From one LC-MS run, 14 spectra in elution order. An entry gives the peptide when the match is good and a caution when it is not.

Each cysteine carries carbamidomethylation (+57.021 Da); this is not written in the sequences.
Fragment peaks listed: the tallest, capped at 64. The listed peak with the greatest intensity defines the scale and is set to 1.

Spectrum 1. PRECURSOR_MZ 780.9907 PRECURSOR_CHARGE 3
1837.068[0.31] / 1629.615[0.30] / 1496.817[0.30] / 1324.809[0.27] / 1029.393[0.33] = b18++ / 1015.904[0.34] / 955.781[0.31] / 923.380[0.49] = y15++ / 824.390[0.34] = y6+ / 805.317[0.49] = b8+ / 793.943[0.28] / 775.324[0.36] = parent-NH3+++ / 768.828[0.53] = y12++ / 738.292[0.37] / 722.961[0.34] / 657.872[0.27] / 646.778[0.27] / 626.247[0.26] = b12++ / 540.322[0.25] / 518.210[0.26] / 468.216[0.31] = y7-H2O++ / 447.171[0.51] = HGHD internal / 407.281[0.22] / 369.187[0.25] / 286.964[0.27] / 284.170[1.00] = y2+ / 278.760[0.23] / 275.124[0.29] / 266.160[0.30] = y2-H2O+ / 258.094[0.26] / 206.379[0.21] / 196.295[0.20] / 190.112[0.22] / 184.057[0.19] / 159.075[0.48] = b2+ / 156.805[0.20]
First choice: SAEAHGHDHGHDHEHEHHHK
Estimated confidence: 90%
Other contenders: -
Mods: none; Theoretical neutral mass: 2339.9666 Da; Intensity explained: 46%; Protein: Cytochrome-c oxidase (Fjoh_1641, A5FJE4); Position in protein: 2-21

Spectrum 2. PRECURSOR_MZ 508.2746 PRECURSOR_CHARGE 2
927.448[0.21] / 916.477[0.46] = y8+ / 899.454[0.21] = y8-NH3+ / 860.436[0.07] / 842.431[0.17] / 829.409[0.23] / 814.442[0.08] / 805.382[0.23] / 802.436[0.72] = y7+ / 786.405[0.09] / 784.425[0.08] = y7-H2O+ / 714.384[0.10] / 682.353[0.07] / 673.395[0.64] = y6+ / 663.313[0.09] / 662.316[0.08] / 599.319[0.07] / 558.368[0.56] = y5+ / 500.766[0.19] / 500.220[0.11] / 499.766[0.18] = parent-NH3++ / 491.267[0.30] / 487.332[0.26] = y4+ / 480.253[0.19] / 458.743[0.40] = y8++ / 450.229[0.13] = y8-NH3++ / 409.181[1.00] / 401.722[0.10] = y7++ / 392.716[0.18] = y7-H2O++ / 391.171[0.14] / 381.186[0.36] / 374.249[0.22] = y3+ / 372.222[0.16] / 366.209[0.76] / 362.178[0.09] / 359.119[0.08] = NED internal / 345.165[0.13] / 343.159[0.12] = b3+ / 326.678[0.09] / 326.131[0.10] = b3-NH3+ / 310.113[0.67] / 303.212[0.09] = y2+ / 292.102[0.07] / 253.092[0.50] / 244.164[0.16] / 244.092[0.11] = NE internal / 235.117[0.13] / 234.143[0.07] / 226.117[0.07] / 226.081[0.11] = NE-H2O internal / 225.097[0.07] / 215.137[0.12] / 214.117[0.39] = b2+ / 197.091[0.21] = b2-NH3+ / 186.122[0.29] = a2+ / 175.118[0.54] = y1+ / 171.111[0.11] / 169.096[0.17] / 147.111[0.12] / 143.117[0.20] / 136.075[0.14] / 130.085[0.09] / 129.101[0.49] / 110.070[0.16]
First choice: VNEDALAKR
Estimated confidence: 99%
Other contenders: -
Mods: none; Theoretical neutral mass: 1014.5458 Da; Intensity explained: 42%; Protein: Peptidase S8/S53 domain-containing protein (Fjoh_3058, A5FFE9); Position in protein: 75-83

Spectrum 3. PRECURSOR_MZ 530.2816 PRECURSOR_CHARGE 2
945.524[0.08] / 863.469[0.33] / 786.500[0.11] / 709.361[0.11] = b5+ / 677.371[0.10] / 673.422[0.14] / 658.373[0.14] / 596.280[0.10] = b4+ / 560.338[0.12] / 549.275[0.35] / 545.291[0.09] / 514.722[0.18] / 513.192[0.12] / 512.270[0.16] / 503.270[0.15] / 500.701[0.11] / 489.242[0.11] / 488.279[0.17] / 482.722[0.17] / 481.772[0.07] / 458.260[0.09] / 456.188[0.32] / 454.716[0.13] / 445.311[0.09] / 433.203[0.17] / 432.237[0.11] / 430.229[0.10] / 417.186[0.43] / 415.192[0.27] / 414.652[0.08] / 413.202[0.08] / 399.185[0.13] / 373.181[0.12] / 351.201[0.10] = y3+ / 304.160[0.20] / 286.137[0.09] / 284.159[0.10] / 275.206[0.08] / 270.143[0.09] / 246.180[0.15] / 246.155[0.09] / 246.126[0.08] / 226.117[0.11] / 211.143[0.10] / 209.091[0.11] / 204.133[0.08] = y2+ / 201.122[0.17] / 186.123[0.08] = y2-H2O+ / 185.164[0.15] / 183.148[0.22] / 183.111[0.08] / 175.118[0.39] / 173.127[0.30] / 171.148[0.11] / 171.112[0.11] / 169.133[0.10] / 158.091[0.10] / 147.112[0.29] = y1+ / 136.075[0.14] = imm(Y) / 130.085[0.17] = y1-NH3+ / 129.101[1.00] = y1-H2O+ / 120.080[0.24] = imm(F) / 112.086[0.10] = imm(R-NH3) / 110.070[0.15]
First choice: RFEYLFGK
Estimated confidence: 90%
Other contenders: -
Mods: none; Theoretical neutral mass: 1058.5549 Da; Intensity explained: 23%; Protein: Uncharacterized protein (Fjoh_0753, A5FLY1); Position in protein: 102-109

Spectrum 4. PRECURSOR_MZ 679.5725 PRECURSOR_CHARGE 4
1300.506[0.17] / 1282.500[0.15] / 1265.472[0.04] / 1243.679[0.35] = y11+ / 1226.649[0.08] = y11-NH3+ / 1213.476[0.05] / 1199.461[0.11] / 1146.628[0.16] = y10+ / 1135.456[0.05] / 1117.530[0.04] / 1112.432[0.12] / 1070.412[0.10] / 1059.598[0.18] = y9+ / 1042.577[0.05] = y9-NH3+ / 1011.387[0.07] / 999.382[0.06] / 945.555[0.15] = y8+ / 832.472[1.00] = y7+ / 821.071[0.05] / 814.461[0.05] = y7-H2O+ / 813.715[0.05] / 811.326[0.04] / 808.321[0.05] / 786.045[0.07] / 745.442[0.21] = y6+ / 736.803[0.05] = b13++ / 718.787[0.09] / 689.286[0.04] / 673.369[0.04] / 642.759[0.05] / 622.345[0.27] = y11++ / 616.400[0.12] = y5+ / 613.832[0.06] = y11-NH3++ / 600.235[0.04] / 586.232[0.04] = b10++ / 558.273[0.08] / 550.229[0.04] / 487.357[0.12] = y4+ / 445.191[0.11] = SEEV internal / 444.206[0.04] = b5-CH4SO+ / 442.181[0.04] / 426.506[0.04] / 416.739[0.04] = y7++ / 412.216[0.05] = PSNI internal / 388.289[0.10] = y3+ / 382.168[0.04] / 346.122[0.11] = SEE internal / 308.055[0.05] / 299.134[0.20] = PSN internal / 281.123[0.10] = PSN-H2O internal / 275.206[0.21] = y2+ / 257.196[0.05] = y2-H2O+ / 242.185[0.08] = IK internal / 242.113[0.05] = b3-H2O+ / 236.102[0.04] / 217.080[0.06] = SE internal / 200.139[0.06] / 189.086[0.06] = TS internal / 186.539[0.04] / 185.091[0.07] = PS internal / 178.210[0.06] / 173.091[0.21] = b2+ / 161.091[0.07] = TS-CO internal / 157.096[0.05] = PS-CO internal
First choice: ATSTM(ox)EFSHYAETPSNISEEVIKK
Estimated confidence: 99%
Other contenders: -
Mods: oxidation on M5; Theoretical neutral mass: 2714.2745 Da; Intensity explained: 70%; Protein: Elongation factor G (fusA, A5FMY3); Position in protein: 690-713

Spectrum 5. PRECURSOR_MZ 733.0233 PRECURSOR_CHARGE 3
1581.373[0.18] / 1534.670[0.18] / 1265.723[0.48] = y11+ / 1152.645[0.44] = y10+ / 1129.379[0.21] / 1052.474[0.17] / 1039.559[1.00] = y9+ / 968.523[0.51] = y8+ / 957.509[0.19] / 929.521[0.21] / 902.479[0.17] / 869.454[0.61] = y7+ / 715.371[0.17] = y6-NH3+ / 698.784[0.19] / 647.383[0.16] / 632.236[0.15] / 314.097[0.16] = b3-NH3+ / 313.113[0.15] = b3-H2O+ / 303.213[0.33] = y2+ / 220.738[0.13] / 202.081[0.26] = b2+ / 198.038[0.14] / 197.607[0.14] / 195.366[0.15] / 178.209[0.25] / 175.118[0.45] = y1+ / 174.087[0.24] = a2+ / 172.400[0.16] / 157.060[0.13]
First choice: NSESGFYM(ox)ILAVHNSVEKR
Estimated confidence: 90%
Other contenders: -
Mods: oxidation on M8; Theoretical neutral mass: 2196.0634 Da; Intensity explained: 62%; Protein: SprD (sprD, A1E5U4); Position in protein: 1508-1526

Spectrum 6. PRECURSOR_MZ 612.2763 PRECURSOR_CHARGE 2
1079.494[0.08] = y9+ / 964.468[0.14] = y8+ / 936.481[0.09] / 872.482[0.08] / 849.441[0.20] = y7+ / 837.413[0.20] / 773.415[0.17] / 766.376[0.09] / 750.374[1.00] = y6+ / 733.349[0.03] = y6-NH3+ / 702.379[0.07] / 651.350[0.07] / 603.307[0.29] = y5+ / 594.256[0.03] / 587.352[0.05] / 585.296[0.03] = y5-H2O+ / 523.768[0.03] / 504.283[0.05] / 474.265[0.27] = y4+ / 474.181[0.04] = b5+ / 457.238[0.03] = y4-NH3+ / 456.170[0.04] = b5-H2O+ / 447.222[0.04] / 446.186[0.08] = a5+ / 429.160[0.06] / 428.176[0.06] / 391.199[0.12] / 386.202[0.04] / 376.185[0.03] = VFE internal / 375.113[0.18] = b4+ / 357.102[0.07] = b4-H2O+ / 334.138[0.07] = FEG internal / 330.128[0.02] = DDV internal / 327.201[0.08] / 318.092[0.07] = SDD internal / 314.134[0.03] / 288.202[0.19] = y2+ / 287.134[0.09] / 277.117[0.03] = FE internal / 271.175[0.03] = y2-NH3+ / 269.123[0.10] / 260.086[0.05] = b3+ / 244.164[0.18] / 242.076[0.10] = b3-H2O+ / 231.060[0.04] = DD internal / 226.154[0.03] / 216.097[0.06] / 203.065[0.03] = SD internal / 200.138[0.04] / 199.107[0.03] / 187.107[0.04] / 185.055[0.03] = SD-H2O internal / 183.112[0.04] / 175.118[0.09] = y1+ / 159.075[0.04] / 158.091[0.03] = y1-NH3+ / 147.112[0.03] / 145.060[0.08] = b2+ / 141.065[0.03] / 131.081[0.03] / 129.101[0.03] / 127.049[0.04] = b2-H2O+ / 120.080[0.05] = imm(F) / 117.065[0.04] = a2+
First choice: GSDDVFEGEIR
Estimated confidence: 99%
Other contenders: -
Mods: none; Theoretical neutral mass: 1222.5466 Da; Intensity explained: 62%; Protein: GTPase Der (der, A5FIR0); Position in protein: 64-74
Another precursor seems to contribute: ASQVADFIM(ox)PK [z=2] - 147.112 -> y1+ | 159.075 -> b2+ | 244.164 -> y2+ | 287.134 -> b3+ | 386.202 -> b4+ | 391.199 -> y3+ | 504.283 -> y4+ | 651.350 -> y5+ | 766.376 -> y6+ | 837.413 -> y7+ | 936.481 -> y8+

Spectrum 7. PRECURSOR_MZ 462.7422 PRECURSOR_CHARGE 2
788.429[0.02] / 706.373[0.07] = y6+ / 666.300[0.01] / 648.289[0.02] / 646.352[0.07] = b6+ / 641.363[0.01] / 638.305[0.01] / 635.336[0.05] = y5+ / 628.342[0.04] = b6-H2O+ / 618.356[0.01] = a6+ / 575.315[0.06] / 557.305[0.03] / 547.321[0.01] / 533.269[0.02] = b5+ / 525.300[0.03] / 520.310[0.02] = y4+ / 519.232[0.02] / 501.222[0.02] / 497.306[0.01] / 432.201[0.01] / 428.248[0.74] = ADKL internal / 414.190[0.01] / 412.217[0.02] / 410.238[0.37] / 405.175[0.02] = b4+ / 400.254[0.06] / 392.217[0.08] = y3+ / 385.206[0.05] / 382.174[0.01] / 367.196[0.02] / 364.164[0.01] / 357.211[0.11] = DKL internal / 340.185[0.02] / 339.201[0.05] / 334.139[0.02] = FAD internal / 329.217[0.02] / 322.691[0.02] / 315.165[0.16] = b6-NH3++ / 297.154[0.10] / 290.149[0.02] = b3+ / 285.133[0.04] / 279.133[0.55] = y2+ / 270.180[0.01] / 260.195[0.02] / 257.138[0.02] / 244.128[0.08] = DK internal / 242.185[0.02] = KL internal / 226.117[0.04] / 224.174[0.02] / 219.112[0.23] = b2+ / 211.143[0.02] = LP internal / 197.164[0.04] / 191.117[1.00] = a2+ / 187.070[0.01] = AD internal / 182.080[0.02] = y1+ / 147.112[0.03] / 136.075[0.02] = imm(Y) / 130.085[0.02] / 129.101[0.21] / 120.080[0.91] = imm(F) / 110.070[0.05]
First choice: AFADKLPY
Estimated confidence: 99%
Other contenders: -
Mods: none; Theoretical neutral mass: 923.4753 Da; Intensity explained: 74%; Protein: 3-isopropylmalate dehydratase small subunit (Fjoh_1306, A5FKC5); Position in protein: 191-198

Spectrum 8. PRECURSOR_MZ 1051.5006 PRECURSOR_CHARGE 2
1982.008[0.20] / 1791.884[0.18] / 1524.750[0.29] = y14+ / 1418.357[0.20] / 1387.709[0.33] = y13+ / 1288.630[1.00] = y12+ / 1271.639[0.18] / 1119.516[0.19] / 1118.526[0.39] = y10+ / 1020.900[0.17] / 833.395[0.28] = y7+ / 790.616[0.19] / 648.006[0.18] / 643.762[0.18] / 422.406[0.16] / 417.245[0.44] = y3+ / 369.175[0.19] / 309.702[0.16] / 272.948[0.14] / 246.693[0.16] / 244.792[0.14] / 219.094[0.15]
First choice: M(ox)VETTHVGIGIDTAEDLER
Estimated confidence: 90%
Other contenders: -
Mods: oxidation on M1; Theoretical neutral mass: 2100.9997 Da; Intensity explained: 50%; Protein: 3-deoxy-manno-octulosonate cytidylyltransferase (kdsB, A5FBA3); Position in protein: 218-236

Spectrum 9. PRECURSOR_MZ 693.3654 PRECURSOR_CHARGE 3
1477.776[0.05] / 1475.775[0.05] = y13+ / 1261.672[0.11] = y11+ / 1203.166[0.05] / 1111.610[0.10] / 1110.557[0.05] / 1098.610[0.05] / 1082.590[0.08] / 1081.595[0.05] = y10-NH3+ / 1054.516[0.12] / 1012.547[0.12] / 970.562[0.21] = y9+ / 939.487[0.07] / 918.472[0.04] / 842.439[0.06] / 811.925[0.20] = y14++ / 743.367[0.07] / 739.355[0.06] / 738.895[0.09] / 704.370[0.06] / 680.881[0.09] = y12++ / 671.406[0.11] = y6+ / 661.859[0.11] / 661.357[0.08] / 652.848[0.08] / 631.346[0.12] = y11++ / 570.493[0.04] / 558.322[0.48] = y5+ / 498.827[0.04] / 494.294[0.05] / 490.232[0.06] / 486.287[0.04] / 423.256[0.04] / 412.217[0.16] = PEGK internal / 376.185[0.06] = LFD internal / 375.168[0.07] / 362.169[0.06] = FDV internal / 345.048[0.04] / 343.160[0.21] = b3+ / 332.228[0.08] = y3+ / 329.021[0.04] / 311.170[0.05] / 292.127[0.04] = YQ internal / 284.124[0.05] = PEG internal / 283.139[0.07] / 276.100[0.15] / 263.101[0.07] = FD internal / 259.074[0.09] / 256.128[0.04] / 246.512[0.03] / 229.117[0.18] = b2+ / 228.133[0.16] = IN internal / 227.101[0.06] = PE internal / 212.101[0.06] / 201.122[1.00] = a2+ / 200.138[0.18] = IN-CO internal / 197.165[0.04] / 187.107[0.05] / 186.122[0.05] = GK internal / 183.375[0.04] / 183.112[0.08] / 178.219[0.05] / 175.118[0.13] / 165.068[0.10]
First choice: DINLFDVYQGNKLPEGKK
Estimated confidence: 99%
Other contenders: -
Mods: none; Theoretical neutral mass: 2077.0844 Da; Intensity explained: 58%; Protein: Phenylalanine--tRNA ligase beta subunit (pheT, A5FFM8); Position in protein: 749-766

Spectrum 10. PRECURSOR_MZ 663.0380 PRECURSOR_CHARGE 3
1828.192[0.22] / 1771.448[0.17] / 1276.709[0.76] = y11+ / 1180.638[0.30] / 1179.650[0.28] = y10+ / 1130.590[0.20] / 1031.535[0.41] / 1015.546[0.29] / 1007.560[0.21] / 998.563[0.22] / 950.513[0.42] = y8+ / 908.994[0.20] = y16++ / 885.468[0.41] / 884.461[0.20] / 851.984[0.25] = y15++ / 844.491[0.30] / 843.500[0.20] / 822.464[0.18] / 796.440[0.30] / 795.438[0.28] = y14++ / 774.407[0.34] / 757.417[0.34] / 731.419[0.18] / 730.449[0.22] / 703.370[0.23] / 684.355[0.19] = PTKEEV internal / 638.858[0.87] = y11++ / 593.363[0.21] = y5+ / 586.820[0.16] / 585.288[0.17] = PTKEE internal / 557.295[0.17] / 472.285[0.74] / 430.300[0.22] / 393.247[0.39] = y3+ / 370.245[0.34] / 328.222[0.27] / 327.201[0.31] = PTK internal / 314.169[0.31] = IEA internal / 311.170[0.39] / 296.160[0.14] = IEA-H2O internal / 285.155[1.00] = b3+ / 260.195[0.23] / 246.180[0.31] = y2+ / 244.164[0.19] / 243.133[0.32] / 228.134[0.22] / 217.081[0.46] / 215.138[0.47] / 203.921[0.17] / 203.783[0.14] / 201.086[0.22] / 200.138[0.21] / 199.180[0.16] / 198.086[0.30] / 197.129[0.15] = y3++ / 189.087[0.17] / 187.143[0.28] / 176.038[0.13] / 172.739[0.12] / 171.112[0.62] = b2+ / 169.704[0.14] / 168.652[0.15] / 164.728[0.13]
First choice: LGNIEALPTKEEVSIFVK
Estimated confidence: 99%
Other contenders: -
Mods: none; Theoretical neutral mass: 1986.1037 Da; Intensity explained: 37%; Protein: Conserved protein/domain typically associated with flavoprotein oxygenase DIM6/NTAB family-like protein (Fjoh_1593, A5FJK1); Position in protein: 233-250

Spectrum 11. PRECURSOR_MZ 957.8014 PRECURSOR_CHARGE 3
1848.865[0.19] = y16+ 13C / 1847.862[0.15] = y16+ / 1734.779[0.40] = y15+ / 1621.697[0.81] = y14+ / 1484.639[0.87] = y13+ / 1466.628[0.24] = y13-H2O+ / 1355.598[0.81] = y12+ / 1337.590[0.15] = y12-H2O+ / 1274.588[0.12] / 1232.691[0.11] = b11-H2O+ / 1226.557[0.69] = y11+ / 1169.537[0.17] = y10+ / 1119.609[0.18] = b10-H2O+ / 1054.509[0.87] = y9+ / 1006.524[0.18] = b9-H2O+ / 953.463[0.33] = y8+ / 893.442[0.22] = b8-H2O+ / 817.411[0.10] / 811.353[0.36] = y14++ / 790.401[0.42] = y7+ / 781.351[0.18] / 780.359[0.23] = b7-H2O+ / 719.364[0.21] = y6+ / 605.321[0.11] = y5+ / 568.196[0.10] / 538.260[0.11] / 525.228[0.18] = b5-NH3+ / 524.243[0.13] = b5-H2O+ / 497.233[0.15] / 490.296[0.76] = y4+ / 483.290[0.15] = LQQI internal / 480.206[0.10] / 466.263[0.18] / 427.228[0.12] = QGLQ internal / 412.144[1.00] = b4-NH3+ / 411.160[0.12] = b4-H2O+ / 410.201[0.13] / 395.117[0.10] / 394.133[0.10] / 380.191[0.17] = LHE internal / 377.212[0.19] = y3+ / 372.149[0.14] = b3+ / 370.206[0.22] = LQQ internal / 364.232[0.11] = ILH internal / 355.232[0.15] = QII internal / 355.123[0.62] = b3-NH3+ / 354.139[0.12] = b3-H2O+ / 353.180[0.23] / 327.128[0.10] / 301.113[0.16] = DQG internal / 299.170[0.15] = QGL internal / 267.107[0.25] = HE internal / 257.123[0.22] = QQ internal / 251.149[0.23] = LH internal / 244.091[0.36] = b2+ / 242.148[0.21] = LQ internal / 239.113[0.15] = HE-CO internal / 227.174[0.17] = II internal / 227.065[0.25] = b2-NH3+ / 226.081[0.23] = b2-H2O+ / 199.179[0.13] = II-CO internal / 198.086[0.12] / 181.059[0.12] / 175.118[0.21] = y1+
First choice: QDQGLQQIIILHEEGDTYANDITTR
Estimated confidence: 99%
Other contenders: -
Mods: none; Theoretical neutral mass: 2870.4046 Da; Intensity explained: 88%; Protein: Protein BatD (Fjoh_0718, A5FM10); Position in protein: 507-531

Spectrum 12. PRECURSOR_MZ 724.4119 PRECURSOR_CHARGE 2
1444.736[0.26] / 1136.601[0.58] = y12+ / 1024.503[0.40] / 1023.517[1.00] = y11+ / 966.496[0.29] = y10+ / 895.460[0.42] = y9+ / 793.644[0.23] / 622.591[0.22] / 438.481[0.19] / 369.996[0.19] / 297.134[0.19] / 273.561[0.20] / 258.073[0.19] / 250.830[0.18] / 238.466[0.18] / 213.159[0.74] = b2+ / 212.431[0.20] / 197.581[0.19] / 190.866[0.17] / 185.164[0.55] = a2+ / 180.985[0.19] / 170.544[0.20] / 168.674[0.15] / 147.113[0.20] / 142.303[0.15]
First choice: VLVIGASTGFGLASR
Estimated confidence: 90%
Other contenders: -
Mods: none; Theoretical neutral mass: 1446.8195 Da; Intensity explained: 48%; Protein: Enoyl-[acyl-carrier-protein] reductase [NADH] (fabV, A5FE91); Position in protein: 43-57

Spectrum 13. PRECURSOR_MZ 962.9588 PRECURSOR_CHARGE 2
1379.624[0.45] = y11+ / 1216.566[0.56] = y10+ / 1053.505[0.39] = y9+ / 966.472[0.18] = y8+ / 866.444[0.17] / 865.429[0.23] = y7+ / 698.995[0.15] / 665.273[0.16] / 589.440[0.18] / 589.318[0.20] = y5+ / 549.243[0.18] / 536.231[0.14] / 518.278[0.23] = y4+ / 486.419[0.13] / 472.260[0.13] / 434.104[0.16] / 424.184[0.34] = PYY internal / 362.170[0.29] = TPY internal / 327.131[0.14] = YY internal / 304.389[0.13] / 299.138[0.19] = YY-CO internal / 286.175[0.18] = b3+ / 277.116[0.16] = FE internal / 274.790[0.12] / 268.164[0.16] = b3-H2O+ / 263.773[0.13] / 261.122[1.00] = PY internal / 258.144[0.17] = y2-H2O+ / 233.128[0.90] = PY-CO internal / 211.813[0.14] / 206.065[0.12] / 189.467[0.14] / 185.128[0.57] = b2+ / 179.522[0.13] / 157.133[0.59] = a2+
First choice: ALTPYYYSTFEAEIEK
Estimated confidence: 99%
Other contenders: -
Mods: none; Theoretical neutral mass: 1923.9142 Da; Intensity explained: 75%; Protein: Carbamoyl-phosphate synthase, large subunit (carB, A5FNT7); Position in protein: 537-552

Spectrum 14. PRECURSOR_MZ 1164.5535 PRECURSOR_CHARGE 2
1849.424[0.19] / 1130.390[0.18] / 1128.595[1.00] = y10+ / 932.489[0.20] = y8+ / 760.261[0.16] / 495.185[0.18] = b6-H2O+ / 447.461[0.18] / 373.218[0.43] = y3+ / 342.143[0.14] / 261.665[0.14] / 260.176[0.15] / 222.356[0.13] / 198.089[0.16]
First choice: (pyro)-QAEGGSSDCLLVPVAIYPDPTR
Estimated confidence: 60%
Other contenders: -

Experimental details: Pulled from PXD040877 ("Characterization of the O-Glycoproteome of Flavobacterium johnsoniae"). Organism(s): Flavobacterium johnsoniae UW101. The digest was prepared with trypsin. Note that the instrument was Orbitrap Fusion Lumos.